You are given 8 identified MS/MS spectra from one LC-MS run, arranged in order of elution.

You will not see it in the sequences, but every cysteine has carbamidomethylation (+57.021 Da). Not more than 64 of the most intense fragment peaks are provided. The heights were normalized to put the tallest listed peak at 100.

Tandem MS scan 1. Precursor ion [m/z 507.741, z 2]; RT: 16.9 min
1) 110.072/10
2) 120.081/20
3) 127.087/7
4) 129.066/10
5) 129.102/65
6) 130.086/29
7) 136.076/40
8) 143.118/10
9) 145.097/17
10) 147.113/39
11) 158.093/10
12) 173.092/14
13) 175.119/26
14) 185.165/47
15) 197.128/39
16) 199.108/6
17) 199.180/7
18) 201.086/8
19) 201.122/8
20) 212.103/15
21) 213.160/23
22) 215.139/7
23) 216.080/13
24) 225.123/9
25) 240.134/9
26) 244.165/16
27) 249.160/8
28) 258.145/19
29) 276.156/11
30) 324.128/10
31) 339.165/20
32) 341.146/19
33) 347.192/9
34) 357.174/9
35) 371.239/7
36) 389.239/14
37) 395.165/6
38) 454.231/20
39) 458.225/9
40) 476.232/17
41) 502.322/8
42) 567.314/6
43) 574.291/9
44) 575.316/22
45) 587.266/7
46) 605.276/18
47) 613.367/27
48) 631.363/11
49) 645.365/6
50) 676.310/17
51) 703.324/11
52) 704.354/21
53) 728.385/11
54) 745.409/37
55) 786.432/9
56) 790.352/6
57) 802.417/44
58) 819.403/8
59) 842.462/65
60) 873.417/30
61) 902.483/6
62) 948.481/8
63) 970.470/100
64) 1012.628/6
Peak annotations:
- y1-H2O, 129.102
- a2, 197.128
- y1, 147.113
- y1-NH3, 130.086
- b3, 339.165
- y2-H2O, 258.145
- y5, 605.276
- y4, 476.232
- y6, 676.310
- y2, 276.156
- y3, 347.192
- b2, 225.123
- y4-H2O, 458.225
- y5-H2O, 587.266
- y7, 790.352
Proposed peptide: [-17.0265]-QINAEEAEK
Chance of being right: 99%
Matched intensity: 27%
Backbone bonds with an ion: 7 of 8
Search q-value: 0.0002
Protein match: Probable enoyl-CoA hydratase, mitochondrial (409150, A0A7M7G0I9)
Probably co-isolated: ATPNEILEK (2+, m/z 507.78): b2 173.092, y3 389.239, y4 502.322, y5 631.363, y6 745.409, y7 842.462

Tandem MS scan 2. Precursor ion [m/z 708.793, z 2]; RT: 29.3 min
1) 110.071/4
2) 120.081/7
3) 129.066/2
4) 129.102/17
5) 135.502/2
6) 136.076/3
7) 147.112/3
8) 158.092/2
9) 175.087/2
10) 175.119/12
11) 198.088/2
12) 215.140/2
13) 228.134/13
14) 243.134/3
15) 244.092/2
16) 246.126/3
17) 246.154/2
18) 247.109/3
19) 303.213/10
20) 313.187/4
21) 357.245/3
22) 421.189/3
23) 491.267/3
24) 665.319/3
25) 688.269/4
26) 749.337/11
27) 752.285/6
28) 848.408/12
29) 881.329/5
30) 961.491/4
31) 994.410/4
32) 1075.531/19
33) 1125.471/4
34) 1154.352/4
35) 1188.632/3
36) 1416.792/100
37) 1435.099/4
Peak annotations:
- y1, 175.119
- y6, 752.285
- y7, 881.329
- y8, 994.410
- y9, 1125.471
- imm(Y), 136.076
- y3, 421.189
- y1-NH3, 158.092
Proposed peptide: QYMLEESDMDR
Chance of being right: 90%
Matched intensity: 14%
Backbone bonds with an ion: 6 of 10
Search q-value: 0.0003
Protein match: 2-oxoglutarate dehydrogenase, mitochondrial (LOC408286, A0A7M7MPY4)
Probably co-isolated: GVAINLVTDDDKR (2+, m/z 708.38): b3 228.134, y2 303.213, y6 749.337, y7 848.408, y8 961.491, y9 1075.531

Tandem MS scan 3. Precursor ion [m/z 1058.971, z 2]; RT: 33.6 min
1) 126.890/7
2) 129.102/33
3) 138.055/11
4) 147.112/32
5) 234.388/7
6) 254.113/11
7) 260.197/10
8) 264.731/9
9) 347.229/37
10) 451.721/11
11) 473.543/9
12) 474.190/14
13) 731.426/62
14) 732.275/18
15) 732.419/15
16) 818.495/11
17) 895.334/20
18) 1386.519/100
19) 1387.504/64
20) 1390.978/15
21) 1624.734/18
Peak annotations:
- b11, 1386.519
- y7, 731.426
- y3, 347.229
- y1-H2O, 129.102
- y1, 147.112
- b7, 895.334
- b6, 732.275
- b4, 474.190
- y2, 260.197
Proposed peptide: DRSDEEYCTTEPSSLSLK
Chance of being right: 90%
Matched intensity: 63%
Backbone bonds with an ion: 7 of 17
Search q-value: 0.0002
Protein match: Basement membrane-specific heparan sulfate proteoglycan core protein isoform X32 (LOC409722, A0A7M7MMJ1)

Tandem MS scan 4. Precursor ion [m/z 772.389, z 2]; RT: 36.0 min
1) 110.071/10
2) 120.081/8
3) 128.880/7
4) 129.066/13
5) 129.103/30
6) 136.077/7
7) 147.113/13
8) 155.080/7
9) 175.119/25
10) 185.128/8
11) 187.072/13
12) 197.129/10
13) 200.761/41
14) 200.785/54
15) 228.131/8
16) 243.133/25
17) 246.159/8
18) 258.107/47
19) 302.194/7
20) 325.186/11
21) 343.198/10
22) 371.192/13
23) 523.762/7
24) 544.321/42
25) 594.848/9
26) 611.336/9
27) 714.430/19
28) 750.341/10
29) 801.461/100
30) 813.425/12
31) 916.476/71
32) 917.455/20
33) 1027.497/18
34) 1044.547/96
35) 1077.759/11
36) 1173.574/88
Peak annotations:
- y8, 801.461
- y10, 1044.547
- y11, 1173.574
- y9, 916.476
- b3, 258.107
- y5, 544.321
- y1, 175.119
- EL internal, 243.133
- y7, 714.430
- GE internal, 187.072
- b2, 129.066
- b4, 371.192
- a4, 343.198
- LA internal, 185.128
- y2, 246.159
Proposed peptide: AGELEQDSGLGQLAR
Chance of being right: 99%
Matched intensity: 65%
Backbone bonds with an ion: 10 of 14
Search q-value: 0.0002
Protein match: EF-hand domain-containing protein D2 homolog (552261, A0A7M7RAP1)

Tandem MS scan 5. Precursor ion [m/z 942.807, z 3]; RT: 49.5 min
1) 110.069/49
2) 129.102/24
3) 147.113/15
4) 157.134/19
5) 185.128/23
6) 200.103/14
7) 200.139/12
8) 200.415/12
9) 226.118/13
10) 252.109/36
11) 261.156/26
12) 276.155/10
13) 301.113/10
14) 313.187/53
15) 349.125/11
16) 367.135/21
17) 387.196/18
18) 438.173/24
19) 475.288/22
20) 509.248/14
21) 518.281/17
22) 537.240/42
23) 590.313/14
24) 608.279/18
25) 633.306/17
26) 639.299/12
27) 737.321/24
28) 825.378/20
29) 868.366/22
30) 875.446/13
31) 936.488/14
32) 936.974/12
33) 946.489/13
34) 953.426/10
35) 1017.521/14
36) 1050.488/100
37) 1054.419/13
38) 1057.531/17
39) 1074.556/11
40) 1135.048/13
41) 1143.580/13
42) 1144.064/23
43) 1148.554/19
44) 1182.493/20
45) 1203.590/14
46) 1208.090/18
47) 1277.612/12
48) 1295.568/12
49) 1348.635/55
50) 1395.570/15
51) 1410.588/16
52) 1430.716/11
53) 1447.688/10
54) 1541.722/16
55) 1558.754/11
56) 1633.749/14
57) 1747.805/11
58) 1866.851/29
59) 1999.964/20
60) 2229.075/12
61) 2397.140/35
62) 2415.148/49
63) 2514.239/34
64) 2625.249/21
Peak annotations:
- y24-NH3++, 1348.635
- b3, 313.187
- y21, 2415.148
- y21-H2O, 2397.140
- y22, 2514.239
- y1-H2O, 129.102
- b2, 185.128
- y23-NH3, 2625.249
- a2, 157.134
- y21++, 1208.090
- y4, 518.281
- y18++, 1057.531
- y5, 633.306
- y13-NH3, 1541.722
- y1, 147.113
- y10, 1203.590
- y16++, 936.488
- y20-NH3++, 1135.048
- y7, 875.446
- y8, 946.489
- y20++, 1143.580
- y19, 2229.075
- y12, 1430.716
- y9, 1074.556
- y13, 1558.754
- y2, 276.155
Proposed peptide: LAQVEGDLEANKQNLEQANKDLEEK
Chance of being right: 99%
Matched intensity: 41%
Backbone bonds with an ion: 17 of 24
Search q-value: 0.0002
Protein match: Tropomyosin-1 (408414, A0A7M7GLV1)
Probably co-isolated: HNDAVAEMGEQIDTLNK (2+, m/z 942.94): b2 252.109, y2 261.156, b3 367.135, b4 438.173, y4 475.288, b5 537.240, y5 590.313, b6 608.279, b7 737.321, b8 868.366, y9 1017.521, b10 1054.419, y10 1148.554, b12 1295.568, b13 1410.588, y16 1747.805

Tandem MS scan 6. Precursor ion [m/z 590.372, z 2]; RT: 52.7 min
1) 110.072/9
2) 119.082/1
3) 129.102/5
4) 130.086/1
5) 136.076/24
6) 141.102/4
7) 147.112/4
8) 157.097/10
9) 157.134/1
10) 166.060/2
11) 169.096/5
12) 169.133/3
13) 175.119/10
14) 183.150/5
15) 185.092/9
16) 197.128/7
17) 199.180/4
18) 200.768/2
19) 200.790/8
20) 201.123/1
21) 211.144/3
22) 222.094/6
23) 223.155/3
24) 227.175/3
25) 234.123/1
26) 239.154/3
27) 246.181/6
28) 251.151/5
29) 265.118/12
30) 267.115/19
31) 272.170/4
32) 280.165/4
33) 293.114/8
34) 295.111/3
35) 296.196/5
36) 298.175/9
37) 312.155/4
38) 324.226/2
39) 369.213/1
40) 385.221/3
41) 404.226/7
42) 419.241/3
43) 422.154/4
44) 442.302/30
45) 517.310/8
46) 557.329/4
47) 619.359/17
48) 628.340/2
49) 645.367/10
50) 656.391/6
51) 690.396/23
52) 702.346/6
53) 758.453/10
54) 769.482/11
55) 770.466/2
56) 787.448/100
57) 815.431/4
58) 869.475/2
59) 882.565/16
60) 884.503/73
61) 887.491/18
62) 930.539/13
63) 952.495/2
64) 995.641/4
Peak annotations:
- y4, 442.302
- y8, 882.565
- y7, 769.482
- a2, 157.097
- b3, 298.175
- b2, 185.092
- y6, 656.391
- y2, 246.181
- y1-H2O, 129.102
- y5, 557.329
- y1, 147.112
- b3-H2O, 280.165
- y9, 995.641
- y1-NH3, 130.086
Proposed peptide: SPILLVDPVVK
Chance of being right: 99%
Matched intensity: 20%
Backbone bonds with an ion: 8 of 10
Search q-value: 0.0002
Protein match: NADH-cytochrome b5 reductase (413189, A0A7M7R6H5)
Probably co-isolated: MYPPASILMR (2+, m/z 589.81): y1 175.119, b2 295.111, y3 419.241, y5 619.359, y6 690.396, y7 787.448, y8 884.503

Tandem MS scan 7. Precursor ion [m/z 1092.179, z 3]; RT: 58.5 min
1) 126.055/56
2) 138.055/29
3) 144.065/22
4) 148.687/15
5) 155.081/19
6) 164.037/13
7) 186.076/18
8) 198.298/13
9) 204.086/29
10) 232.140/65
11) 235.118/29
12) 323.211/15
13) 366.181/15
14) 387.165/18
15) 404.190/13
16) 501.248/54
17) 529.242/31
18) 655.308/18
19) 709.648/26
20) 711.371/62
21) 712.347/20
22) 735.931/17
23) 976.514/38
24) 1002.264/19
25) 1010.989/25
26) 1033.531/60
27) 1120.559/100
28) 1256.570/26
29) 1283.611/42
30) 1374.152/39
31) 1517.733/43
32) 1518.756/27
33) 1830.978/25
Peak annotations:
- y12, 1120.559
- y2, 232.140
- y7, 711.371
- y11, 1033.531
- y5, 501.248
- y15, 1517.733
- y10, 976.514
- b6, 529.242
- PH internal, 235.118
- b2, 155.081
- b5, 366.181
Proposed peptide: GPGGPYPGPPGSYAPGNYAPHYSGPPAPLGPDGR
Chance of being right: 90%
Matched intensity: 50%
Backbone bonds with an ion: 10 of 33
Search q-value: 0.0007
Protein match: Pupal cuticle protein (LOC552685, A0A7M7MLZ5)

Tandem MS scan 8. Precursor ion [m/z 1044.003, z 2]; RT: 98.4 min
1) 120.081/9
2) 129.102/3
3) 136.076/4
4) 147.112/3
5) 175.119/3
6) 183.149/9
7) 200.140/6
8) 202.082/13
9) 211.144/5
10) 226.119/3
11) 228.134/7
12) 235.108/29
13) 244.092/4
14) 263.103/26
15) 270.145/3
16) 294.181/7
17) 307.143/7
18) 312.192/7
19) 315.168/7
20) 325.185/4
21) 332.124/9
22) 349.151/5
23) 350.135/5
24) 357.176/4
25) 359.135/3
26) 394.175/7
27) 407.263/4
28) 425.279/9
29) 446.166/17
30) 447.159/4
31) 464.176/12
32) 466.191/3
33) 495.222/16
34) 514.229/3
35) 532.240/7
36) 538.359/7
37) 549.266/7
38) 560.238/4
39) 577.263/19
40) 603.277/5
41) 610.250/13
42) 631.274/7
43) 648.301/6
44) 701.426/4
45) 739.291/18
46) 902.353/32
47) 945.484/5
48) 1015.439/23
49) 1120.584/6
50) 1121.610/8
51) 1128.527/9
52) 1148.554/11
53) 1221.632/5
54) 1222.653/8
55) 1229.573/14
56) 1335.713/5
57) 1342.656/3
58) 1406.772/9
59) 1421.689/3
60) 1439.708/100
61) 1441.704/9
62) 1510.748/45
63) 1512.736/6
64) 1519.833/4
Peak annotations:
- y12, 1439.708
- y13, 1510.748
- y7, 902.353
- a2, 235.108
- b2, 263.103
- y8, 1015.439
- b5, 577.263
- y6, 739.291
- b4-H2O, 446.166
- y4, 495.222
- y10, 1229.573
- y5, 610.250
- SN internal, 202.082
- b4, 464.176
- y9, 1128.527
- PI-CO internal, 183.149
- PITL internal, 425.279
- imm(F), 120.081
- b3-H2O, 332.124
- y3, 394.175
- PIT-H2O internal, 294.181
- NI internal, 228.134
- SNI internal, 315.168
- PITLL internal, 538.359
- a5, 549.266
- PIT internal, 312.192
- b6-NH3, 631.274
- NI-CO internal, 200.140
- b6, 648.301
- b3, 350.135
- PI internal, 211.144
- FSN internal, 349.151
- PITLLY internal, 701.426
- b5-NH3, 560.238
- imm(Y), 136.076
- y1-H2O, 129.102
- y11, 1342.656
- y12-H2O, 1421.689
- y1, 147.112
Proposed peptide: DFSNIAPITLLYEDTCSK
Chance of being right: 99%
Matched intensity: 80%
Backbone bonds with an ion: 15 of 17
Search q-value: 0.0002
Protein match: Carboxylic ester hydrolase (408395, A0A7M7TEU3)

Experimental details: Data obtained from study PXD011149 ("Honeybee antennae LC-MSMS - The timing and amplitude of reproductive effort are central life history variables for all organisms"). Species sampled: Apis mellifera. Nurse bee antennae homogenized in liquid nitrogen, urea/thiourea/CHAPS lysis, trypsin digestion, high pH reversed-phase fractionation into 7 fractions; nano-LC-MS/MS on Q Exactive HF with EASY-nLC 1200; label-free quantification in PEAKS. Digest: trypsin.